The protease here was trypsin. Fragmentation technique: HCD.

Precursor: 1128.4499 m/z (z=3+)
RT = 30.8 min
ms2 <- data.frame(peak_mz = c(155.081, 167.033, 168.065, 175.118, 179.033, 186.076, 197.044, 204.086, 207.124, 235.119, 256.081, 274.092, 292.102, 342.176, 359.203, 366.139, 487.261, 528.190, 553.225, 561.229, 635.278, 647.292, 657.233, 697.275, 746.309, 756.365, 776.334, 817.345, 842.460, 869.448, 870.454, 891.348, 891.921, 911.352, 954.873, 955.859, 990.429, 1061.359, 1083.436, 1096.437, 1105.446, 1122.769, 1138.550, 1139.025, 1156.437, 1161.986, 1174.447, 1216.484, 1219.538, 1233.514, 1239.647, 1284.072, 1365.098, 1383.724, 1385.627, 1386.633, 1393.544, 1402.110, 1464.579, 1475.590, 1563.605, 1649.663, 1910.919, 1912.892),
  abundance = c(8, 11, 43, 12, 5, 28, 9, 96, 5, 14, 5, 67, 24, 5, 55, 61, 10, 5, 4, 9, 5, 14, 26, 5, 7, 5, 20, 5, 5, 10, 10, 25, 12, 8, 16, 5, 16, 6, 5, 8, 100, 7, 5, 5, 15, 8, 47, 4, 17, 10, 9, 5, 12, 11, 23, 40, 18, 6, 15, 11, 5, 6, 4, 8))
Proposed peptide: TGGSSYTC(cam)SC(cam)LPGFSGDGQAC(cam)QDVDEC(cam)QPSR
How sure: very high
Other candidates: none in contention
Elemental formula: C133H203N41O55S4
Calculated mass: 3382.3231 Da
Mass error: +1.4 ppm
Explained intensity: 41%
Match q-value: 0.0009
Stretches of unproven order: T1-Y6, T7-C10, P12-F14, G16-D17, G18-Q19, V24-D25, P29-S30
Matched peaks: PG internal (155.081); y_1 (175.118); y_3-NH3 (342.176); y_3 (359.203); y_4 (487.261); b_6 (553.225); PGFSGD internal (561.229); y_5 (647.292); y_11^2+ (697.275); y_6 (776.334); y_16^2+ (911.352); y_17^2+ (954.873); y_8 (990.429); b_10 (1061.359); y_20-H2O^2+ (1096.437); y_9 (1105.446); prec-NH3^3+ (1122.769); b_11-H2O (1156.437); y_21^2+ (1161.986); b_11 (1174.447); y_10-NH3 (1216.484); y_10 (1233.514); y_11 (1393.544); y_12 (1464.579); b_14 (1475.590); y_14 (1649.663)